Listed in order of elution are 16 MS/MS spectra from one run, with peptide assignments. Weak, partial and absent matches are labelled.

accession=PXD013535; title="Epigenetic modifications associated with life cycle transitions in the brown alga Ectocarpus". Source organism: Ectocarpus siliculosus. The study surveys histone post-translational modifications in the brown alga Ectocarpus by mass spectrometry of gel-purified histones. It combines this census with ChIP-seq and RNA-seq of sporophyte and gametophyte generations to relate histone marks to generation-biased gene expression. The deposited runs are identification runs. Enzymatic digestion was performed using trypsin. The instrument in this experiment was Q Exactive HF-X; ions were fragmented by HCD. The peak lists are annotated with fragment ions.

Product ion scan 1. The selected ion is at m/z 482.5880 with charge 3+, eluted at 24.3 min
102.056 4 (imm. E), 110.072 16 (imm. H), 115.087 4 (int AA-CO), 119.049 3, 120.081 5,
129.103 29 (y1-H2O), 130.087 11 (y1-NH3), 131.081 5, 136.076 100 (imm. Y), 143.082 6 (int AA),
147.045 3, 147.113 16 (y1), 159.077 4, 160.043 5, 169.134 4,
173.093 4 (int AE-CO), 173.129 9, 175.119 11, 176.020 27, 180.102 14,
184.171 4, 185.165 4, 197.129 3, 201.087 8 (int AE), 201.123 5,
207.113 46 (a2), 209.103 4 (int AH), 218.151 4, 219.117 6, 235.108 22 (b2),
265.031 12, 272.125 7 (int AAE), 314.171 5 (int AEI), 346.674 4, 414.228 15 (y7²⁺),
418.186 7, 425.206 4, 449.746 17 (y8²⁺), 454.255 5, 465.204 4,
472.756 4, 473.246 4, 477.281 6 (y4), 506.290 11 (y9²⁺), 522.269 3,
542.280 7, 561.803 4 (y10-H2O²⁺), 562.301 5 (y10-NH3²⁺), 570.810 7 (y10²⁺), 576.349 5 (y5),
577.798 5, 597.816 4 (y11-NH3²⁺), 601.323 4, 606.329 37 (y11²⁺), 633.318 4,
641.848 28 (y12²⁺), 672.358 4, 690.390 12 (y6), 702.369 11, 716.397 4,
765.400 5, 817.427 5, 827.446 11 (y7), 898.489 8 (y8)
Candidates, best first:
1. YAAEIAHNVSSRK - 99%
Calculated monoisotopic mass: 1444.7423 Da

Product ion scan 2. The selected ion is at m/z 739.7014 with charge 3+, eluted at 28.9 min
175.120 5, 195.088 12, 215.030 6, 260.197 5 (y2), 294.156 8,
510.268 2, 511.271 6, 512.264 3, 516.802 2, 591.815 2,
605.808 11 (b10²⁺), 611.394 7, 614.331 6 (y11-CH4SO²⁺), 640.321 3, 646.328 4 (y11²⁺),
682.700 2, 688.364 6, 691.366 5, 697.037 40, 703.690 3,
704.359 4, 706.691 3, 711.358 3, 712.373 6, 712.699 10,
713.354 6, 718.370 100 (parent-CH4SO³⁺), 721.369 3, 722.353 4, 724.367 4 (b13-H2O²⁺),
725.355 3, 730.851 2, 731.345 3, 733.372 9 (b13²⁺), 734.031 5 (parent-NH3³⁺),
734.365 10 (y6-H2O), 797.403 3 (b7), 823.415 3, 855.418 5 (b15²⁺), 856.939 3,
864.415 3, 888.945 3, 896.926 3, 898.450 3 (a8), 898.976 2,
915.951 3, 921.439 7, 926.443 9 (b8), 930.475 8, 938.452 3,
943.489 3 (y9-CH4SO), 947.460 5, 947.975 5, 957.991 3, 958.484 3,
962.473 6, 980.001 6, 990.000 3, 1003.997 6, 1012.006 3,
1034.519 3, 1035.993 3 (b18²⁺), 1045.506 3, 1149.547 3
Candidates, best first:
1. RGHVFAEEQRPGTPM[+15.9949]M[+15.9949]TLK - 90%
Calculated monoisotopic mass: 2216.0830 Da

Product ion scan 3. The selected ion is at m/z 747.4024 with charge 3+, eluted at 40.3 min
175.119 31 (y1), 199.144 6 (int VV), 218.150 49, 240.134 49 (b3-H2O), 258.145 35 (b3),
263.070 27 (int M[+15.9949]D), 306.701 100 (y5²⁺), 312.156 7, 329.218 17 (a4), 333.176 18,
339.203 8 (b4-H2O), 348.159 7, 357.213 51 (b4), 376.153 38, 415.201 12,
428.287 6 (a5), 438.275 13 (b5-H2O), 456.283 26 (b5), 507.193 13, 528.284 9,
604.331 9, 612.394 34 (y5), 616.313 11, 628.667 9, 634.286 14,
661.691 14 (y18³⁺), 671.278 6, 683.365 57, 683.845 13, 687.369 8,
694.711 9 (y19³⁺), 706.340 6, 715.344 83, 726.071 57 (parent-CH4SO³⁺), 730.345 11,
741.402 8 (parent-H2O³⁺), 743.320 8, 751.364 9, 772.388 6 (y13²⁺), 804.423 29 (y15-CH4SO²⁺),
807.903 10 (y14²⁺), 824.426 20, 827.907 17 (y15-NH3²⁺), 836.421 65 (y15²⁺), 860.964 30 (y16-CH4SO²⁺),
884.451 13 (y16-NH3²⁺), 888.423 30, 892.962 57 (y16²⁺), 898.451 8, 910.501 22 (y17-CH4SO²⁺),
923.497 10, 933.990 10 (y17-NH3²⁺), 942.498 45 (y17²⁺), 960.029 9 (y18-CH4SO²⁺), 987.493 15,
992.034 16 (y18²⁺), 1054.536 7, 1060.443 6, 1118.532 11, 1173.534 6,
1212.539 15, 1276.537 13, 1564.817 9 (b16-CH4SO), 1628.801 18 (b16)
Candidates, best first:
1. ASVVVIGATNRPNSM[+15.9949]DPALRR - 90%
Calculated monoisotopic mass: 2239.1855 Da

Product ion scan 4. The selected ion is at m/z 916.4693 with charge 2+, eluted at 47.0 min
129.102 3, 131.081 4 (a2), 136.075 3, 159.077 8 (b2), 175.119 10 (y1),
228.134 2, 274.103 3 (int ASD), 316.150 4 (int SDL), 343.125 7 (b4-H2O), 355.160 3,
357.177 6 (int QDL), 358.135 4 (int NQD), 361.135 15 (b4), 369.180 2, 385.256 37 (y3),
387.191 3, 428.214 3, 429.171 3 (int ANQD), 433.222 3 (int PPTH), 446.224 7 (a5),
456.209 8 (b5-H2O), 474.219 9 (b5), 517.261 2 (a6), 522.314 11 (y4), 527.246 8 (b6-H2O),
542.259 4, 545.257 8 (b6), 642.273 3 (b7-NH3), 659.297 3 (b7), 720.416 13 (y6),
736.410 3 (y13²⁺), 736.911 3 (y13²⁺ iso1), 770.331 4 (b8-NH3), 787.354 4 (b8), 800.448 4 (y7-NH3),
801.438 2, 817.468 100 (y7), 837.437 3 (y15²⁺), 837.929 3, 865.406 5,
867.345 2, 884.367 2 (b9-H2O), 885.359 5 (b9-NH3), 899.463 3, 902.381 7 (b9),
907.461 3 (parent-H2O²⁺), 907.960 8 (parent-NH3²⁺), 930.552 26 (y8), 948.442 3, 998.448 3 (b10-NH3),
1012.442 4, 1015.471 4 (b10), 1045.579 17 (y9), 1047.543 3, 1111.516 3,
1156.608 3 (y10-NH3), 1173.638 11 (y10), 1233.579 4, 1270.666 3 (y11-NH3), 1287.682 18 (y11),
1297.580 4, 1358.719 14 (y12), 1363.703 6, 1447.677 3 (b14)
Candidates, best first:
1. SASDLANQDLPPTHPIR - 99%
Calculated monoisotopic mass: 1830.9224 Da

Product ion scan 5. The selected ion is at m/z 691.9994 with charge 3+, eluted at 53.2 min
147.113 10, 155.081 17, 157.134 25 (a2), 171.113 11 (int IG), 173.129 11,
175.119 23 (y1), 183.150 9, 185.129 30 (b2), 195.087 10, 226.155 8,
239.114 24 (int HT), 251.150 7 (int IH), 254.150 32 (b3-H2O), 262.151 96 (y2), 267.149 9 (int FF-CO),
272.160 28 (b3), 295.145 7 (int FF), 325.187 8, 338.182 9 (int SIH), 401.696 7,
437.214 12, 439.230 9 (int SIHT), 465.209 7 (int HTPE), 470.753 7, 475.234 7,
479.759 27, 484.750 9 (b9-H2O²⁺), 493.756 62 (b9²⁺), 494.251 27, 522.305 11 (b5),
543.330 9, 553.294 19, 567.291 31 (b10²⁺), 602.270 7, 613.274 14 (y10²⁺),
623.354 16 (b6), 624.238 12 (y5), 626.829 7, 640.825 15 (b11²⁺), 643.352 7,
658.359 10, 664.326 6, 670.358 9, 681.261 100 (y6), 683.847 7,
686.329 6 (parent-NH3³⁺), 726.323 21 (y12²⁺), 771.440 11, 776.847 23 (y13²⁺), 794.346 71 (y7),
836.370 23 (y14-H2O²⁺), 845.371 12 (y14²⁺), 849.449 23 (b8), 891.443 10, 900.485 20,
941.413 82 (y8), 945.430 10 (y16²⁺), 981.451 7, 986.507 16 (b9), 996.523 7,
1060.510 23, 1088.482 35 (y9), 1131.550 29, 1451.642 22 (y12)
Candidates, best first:
1. LASIHTPEHFFIGC[+57.0215]SDSR - 99%
Calculated monoisotopic mass: 2072.9738 Da
Further peaks fit a co-eluting peptide: GPVAC[+57.0215]EIDASPLR/2 at m/z 692.85, with b2 (155.081) | b4 (325.187) | y7 (771.440) | y8 (900.485) | y9 (1060.510) | y10 (1131.550)

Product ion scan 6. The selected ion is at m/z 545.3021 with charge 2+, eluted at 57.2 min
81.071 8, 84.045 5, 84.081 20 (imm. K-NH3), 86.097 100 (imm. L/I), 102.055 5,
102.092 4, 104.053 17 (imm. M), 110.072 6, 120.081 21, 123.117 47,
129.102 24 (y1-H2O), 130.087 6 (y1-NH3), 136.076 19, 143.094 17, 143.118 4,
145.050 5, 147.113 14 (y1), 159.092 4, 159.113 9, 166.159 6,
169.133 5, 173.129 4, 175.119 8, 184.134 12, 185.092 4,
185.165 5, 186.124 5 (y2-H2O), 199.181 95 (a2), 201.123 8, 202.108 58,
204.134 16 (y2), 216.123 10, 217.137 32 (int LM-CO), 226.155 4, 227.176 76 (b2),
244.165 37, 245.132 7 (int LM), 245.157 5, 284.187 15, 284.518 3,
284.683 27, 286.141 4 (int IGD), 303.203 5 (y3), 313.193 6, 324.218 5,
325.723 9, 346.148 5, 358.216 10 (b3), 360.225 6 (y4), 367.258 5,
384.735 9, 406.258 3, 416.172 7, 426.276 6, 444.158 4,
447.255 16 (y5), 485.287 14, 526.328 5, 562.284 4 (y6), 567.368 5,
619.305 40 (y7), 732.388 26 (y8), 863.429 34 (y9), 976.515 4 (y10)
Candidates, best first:
1. LLMIGDSGVGK - 95%
2. LLMLGDSGVGK - 5%
Mass alone cannot separate the I and L versions.
Calculated monoisotopic mass: 1088.5900 Da

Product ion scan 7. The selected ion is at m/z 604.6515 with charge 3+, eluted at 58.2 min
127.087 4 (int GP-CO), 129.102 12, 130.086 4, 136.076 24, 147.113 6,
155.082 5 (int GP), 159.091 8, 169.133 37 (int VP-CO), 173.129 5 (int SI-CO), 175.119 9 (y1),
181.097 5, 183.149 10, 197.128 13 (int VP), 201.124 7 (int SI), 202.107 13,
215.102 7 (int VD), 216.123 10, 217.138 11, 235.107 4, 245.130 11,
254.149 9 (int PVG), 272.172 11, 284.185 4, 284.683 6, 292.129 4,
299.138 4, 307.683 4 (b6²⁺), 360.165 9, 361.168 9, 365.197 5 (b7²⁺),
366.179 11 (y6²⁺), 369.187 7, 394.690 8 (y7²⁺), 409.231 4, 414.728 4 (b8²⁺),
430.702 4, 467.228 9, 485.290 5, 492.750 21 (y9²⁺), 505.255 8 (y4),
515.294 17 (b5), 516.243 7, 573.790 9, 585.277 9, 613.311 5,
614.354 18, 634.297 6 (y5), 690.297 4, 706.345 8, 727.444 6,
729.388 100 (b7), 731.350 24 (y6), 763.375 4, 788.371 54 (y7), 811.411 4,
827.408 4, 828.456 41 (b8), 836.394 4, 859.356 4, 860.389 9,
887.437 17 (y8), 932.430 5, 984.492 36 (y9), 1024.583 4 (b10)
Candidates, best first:
1. RTGSIVDVPVGPEC[+57.0215]LGR - 99%
Calculated monoisotopic mass: 1810.9360 Da

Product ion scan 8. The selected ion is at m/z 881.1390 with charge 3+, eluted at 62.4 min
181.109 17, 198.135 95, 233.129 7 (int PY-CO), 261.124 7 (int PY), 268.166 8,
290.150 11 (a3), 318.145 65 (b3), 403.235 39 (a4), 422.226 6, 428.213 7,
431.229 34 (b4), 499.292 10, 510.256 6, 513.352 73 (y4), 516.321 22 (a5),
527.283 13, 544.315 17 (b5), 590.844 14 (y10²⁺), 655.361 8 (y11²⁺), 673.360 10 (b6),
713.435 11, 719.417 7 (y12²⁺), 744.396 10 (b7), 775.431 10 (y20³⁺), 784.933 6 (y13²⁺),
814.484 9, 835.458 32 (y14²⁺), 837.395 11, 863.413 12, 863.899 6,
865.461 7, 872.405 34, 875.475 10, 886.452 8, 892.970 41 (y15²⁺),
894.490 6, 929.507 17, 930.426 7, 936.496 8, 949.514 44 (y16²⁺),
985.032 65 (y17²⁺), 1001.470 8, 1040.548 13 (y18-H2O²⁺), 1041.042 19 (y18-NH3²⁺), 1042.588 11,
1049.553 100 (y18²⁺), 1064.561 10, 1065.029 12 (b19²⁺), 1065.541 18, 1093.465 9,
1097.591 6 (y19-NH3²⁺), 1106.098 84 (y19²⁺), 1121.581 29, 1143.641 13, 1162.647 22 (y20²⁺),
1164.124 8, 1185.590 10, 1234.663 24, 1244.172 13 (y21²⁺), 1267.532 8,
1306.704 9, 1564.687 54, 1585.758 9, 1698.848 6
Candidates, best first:
1. GPYLLEALDTMKEPTRPTDKPLR - 99%
Calculated monoisotopic mass: 2640.3945 Da

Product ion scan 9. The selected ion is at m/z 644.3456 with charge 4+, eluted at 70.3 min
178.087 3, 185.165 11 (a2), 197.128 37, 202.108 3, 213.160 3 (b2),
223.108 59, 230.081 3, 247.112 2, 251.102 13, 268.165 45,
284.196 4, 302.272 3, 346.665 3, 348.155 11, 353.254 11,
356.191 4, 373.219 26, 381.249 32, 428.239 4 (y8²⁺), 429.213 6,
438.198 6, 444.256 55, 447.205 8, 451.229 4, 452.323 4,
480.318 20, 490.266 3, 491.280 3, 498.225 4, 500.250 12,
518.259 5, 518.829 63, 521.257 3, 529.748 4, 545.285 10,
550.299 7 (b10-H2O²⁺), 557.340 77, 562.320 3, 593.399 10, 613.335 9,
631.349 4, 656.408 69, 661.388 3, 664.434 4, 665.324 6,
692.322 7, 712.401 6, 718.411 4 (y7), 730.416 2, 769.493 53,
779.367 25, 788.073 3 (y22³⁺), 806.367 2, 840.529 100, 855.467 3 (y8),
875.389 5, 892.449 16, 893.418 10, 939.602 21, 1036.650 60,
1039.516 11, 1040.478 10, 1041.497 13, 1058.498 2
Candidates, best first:
1. VINDTFGLKEGLMTTVHAVTATQK - 60%
Further peaks fit a co-eluting peptide: SYPVALVLAPTR/2 at m/z 643.88, with b2 (251.102) | b3 (348.155) | y3 (373.219) | y4 (444.256) | b5 (518.259) | y5 (557.340) | b6 (631.349) | y6 (656.408) | b7 (730.416) | y7 (769.493) | y8 (840.529) | y9 (939.602) | y10 (1036.650)

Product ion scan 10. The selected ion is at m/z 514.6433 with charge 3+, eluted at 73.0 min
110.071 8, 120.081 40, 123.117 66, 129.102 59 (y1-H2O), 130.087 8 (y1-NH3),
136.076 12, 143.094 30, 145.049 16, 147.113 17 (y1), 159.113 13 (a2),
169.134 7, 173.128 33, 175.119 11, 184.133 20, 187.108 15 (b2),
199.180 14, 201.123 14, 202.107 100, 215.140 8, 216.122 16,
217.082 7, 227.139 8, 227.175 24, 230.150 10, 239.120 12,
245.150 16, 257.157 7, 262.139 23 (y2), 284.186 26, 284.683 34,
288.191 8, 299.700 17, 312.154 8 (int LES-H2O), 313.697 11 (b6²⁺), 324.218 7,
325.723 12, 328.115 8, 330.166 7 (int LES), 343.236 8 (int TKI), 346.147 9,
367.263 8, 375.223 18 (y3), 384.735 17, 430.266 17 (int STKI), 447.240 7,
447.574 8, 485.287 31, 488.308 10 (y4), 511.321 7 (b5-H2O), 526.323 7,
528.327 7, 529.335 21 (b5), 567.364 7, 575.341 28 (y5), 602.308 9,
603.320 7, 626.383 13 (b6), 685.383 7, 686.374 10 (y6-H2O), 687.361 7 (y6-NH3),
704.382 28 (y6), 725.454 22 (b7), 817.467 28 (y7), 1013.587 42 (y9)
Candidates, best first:
1. VSTKIPVLESLLDK - 99%
Calculated monoisotopic mass: 1540.9076 Da

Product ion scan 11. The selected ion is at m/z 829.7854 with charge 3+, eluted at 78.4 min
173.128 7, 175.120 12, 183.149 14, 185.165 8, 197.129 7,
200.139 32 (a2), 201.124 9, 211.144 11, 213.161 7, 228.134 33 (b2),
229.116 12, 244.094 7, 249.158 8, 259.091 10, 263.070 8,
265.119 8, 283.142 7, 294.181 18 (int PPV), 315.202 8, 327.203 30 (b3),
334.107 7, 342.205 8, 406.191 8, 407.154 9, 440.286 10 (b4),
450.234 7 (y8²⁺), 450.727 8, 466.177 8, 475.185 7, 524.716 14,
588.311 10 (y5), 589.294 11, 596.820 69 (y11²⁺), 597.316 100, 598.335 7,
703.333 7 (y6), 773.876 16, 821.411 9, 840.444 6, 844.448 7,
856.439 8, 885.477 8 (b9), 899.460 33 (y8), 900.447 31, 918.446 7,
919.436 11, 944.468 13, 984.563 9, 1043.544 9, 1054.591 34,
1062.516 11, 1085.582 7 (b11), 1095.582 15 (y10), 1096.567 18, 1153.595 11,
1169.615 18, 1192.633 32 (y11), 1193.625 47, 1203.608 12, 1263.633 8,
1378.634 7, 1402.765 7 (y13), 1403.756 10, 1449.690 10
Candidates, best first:
1. NIVIATGSEVTPLPPVPVDNAQQK - 90%
Calculated monoisotopic mass: 2486.3381 Da

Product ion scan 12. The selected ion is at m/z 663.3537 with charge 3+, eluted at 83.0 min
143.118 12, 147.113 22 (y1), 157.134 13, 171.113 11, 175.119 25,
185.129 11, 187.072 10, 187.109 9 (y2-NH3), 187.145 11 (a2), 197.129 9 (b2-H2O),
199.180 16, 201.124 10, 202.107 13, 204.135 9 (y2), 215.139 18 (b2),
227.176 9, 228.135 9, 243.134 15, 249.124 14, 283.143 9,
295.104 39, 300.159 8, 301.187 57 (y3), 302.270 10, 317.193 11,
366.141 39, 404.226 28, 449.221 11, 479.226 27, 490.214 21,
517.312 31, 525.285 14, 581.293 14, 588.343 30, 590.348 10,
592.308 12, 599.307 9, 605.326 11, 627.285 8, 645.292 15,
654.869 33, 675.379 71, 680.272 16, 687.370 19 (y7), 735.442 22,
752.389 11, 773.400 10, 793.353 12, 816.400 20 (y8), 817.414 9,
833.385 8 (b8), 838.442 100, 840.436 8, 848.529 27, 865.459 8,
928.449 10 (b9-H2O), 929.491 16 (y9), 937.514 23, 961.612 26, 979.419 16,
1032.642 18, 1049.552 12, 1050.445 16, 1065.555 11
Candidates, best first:
1. ITDVTDSTLILEVTADPGK - 90%
Calculated monoisotopic mass: 1987.0361 Da

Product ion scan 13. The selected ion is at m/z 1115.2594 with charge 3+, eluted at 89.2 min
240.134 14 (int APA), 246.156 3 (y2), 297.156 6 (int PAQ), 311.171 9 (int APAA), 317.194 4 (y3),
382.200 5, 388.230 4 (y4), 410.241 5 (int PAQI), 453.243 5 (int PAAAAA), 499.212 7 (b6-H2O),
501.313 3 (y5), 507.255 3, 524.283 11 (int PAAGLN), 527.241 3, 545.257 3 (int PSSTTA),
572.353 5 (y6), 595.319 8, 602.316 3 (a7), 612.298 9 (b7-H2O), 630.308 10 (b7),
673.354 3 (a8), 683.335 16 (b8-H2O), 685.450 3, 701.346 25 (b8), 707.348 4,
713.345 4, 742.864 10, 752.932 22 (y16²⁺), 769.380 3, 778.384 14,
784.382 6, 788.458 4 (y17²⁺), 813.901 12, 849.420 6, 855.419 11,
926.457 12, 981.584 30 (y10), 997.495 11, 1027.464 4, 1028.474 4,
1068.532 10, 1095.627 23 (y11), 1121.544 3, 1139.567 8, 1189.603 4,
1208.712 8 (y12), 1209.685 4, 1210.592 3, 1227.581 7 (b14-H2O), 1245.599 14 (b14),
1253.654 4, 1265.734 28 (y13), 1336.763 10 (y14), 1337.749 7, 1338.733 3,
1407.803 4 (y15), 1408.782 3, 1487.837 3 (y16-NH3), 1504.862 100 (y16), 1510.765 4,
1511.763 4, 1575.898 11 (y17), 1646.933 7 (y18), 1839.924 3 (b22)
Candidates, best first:
1. SVTDGGLAPSSTTAPAAAAAAAPAAGLNPAQIALAAAR - 90%
Calculated monoisotopic mass: 3342.7532 Da

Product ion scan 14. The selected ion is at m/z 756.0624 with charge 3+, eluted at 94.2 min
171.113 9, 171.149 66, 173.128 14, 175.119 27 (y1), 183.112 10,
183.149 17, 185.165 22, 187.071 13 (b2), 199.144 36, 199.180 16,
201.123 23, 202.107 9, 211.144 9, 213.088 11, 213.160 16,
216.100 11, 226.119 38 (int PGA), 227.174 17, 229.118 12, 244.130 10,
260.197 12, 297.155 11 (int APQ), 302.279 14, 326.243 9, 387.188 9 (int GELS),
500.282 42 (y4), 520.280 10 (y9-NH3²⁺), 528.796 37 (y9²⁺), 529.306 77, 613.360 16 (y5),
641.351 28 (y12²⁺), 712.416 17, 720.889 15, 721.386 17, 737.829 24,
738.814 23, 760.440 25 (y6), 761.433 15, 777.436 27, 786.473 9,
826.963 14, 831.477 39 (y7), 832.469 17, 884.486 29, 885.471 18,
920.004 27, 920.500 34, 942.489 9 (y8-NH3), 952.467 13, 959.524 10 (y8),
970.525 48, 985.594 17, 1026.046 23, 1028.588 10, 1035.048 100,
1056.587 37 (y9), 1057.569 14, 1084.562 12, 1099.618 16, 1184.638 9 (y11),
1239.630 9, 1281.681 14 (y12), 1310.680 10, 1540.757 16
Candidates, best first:
1. ADEGLGELSLPGAPQAFLPVER - 90%
Calculated monoisotopic mass: 2265.1641 Da

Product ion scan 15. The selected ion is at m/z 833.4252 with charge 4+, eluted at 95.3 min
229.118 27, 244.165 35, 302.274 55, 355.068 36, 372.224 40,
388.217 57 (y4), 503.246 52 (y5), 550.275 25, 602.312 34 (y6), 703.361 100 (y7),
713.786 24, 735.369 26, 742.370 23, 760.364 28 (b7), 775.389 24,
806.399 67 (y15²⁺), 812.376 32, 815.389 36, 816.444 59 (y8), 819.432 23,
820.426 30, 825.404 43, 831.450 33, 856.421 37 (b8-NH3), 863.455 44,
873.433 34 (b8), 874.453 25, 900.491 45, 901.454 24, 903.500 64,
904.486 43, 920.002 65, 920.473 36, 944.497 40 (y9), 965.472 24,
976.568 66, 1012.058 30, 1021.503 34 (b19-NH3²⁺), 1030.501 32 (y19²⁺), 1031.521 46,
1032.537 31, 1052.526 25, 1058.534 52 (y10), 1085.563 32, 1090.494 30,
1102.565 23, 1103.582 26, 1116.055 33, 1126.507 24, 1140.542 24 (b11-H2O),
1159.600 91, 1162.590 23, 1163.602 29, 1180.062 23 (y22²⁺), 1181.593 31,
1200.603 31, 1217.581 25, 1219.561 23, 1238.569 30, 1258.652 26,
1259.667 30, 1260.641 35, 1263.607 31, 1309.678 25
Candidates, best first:
1. VLNDNFGIVEGLM[+15.9949]TTVHAMTINQLTVDGPSK - 75%
2. VLNDNFGIVEGLMTTVHAM[+15.9949]TINQLTVDGPSK - 15%
Too few site-determining ions to place the modification firmly.

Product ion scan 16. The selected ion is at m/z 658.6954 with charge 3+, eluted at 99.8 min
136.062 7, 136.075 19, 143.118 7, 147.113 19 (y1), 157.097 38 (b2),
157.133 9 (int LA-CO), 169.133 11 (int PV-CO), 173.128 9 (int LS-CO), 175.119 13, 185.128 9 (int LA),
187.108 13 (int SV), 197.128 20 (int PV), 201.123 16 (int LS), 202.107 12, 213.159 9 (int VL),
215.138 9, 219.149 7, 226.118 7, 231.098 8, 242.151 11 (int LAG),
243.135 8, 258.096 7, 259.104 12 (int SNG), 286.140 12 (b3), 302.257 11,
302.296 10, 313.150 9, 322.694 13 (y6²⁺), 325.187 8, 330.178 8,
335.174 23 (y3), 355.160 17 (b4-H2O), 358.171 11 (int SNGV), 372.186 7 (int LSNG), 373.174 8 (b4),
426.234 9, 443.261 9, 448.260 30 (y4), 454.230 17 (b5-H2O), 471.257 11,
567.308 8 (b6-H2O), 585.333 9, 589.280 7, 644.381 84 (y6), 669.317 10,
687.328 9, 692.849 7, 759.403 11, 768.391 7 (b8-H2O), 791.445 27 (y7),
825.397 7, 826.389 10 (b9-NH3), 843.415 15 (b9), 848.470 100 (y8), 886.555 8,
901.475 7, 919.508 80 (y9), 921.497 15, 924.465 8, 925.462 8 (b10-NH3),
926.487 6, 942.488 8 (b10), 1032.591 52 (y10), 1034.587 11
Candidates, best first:
1. GVESVLSNGVLAGFPVLGMK - 99%
Calculated monoisotopic mass: 1973.0656 Da